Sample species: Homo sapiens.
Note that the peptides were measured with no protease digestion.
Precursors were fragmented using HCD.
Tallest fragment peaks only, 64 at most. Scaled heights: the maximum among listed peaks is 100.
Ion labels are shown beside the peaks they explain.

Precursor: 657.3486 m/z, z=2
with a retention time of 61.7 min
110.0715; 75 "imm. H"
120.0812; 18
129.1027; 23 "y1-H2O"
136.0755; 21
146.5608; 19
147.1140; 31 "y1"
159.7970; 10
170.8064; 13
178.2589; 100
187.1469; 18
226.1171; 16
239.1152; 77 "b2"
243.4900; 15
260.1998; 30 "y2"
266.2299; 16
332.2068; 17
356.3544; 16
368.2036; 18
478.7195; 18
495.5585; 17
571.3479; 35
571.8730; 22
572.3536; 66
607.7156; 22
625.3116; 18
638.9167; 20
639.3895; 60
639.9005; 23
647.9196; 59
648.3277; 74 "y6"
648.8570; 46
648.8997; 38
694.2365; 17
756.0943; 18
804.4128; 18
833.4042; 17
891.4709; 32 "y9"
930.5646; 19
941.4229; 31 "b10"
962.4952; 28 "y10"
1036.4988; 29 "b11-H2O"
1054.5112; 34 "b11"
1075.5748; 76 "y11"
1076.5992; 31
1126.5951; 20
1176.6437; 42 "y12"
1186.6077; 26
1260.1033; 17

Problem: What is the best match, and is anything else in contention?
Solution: HTIASGVDCGLLK
Probability: 99%

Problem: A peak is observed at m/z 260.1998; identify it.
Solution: The annotation at m/z 260.1998 is y2, which stands for the last 2 residues (LK), charge 1+.

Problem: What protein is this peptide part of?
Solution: Suppressor APC domain-containing protein 2 (SAPCD2, Q86UD0), residues 218 to 230.

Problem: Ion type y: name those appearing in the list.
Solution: y1, y2, y6, y9, y10, y11 and y12.

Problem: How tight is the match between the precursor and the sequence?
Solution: The m/z should be 657.3477 in theory, so the error is +1.3 ppm.